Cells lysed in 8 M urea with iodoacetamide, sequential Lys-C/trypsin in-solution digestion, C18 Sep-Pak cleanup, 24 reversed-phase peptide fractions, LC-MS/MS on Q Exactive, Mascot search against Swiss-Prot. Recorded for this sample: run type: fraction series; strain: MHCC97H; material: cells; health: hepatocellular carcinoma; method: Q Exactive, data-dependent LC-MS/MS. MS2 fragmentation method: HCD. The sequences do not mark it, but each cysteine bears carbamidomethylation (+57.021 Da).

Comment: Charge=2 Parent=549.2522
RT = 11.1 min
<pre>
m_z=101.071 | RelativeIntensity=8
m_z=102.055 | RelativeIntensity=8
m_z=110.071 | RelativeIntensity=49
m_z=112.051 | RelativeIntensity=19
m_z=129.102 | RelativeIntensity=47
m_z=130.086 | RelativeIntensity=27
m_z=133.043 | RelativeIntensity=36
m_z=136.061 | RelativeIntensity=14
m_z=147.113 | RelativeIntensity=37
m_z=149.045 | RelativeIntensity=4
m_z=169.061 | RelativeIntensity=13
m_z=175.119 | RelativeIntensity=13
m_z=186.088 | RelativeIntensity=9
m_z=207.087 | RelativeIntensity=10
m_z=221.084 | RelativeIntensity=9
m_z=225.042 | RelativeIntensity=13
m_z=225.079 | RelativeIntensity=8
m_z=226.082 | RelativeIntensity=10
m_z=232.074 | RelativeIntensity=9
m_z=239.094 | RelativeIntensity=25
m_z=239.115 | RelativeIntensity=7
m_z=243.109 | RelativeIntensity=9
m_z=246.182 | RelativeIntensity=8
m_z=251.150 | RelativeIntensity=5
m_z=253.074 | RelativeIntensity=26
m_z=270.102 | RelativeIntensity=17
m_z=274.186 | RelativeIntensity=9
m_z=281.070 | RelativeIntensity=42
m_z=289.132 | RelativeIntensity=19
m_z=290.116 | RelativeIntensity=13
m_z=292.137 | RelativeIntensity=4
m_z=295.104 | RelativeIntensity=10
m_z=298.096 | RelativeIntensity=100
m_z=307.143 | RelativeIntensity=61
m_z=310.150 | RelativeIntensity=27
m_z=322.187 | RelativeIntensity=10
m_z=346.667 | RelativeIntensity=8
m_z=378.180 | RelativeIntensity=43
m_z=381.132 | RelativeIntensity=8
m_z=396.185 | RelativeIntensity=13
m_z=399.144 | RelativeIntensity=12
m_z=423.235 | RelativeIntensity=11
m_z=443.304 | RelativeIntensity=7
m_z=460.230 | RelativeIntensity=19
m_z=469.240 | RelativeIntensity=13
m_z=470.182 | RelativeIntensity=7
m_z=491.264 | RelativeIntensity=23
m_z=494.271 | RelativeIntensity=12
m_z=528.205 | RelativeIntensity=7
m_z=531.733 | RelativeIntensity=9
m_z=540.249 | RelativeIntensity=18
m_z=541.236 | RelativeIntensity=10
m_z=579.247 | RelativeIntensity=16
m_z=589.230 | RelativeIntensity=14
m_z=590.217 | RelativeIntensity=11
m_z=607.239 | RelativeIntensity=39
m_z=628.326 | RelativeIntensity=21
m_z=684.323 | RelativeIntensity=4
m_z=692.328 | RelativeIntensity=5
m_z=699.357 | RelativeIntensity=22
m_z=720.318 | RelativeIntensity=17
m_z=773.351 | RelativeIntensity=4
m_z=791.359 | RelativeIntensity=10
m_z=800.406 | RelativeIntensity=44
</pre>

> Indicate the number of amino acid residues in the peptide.
Residues: 9.

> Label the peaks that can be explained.
298.096,b2
307.143,y2
110.071,imm(H)
129.102,y1-H2O
800.406,y7
378.180,y3
607.239,b5
147.113,y1
133.043,a1
130.086,y1-NH3
310.150,int. HTA
491.264,y4
699.357,y6
628.326,y5
289.132,y2-H2O
460.230,y8-H2O(2+)
540.249,prec-H2O(2+)
270.102,a2
720.318,b6
579.247,a5
589.230,b5-H2O
290.116,y2-NH3
469.240,y8(2+)
396.185,b7(2+)
399.144,b3
423.235,int. TAHI
791.359,b7
322.187,int. AHI
232.074,int. AC
381.132,b3-H2O
470.182,b4
239.115,int. HT
692.328,a6
251.150,int. HI
773.351,b7-H2O
292.137,int. HTA-H2O

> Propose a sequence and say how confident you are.
CHTAHIACK (0.99)

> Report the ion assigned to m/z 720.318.
The ion observed at m/z 720.318 is b6. It represents the first 6 residues (CHTAHI), charge 1+.

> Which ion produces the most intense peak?
At m/z 298.096 the ion is b2, which denotes the first 2 residues (CH), charge 1+.

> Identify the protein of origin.
Elongation factor 1-alpha 1 (EEF1A1, P68104), residues 363 to 371 (other genes whose proteins hold it: 1).

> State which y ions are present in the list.
y1, y2, y3, y4, y5, y6, y7 and y8.